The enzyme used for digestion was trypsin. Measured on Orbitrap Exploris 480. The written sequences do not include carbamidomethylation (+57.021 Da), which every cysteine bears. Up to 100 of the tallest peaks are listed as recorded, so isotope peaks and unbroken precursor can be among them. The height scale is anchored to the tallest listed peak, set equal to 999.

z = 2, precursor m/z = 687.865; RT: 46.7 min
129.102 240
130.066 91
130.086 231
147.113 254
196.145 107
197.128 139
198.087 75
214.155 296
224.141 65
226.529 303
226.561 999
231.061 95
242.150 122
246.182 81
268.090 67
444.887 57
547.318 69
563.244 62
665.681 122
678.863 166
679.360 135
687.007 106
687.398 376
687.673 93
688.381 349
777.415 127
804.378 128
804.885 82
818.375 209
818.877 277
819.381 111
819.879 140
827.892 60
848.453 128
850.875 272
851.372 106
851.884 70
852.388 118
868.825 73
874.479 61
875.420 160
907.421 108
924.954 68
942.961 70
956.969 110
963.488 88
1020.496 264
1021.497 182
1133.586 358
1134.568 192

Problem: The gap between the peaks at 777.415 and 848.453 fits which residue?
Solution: A residue mass of 71.037, that of alanine (A), matches the observed gap of 71.038.

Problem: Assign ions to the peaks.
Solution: 547.318: y5, 777.415: y7, 848.453: y8, 963.488: y9, 1020.496: y10, 1133.586: y11, 242.150: b2, 224.141: b2-H2O, 214.155: a2, 678.863: prec-H2O++, 679.360: prec-H2O++ 13C, 1021.497: y10 13C

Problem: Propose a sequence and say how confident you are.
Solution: QILGDATETGLTR - 99%